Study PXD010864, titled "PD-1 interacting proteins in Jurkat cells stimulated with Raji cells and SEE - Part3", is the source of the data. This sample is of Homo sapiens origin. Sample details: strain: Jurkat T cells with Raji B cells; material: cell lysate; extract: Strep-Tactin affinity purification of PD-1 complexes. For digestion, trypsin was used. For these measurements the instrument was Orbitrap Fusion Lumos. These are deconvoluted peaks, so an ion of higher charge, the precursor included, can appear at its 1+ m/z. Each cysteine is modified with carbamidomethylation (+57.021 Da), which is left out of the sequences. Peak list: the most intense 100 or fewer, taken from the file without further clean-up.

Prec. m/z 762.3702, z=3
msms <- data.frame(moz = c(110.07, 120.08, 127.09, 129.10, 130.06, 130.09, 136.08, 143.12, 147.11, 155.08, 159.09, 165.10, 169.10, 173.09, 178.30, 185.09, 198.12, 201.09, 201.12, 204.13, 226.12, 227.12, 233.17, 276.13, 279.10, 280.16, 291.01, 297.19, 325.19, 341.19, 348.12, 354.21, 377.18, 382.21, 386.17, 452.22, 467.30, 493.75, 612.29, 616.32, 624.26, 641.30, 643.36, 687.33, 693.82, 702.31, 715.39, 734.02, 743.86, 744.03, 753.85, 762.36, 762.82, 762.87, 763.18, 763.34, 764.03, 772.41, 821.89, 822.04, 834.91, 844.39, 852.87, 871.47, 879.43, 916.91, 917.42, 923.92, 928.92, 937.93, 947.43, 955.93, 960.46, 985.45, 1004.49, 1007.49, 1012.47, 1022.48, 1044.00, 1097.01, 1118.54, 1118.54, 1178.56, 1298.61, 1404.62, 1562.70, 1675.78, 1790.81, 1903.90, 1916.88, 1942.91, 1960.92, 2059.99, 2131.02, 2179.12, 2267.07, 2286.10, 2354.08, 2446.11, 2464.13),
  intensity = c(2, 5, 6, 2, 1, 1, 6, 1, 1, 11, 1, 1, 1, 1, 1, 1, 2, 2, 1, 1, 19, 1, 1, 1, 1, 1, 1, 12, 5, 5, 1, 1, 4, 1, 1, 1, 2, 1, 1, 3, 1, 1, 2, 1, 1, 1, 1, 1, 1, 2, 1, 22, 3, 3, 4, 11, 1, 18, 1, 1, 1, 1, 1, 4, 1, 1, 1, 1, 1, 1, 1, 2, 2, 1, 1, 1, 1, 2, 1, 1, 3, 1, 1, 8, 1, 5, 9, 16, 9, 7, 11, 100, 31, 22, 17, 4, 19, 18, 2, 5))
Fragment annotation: no assignments
Match: not identified
Measured neutral mass: 2284.089 Da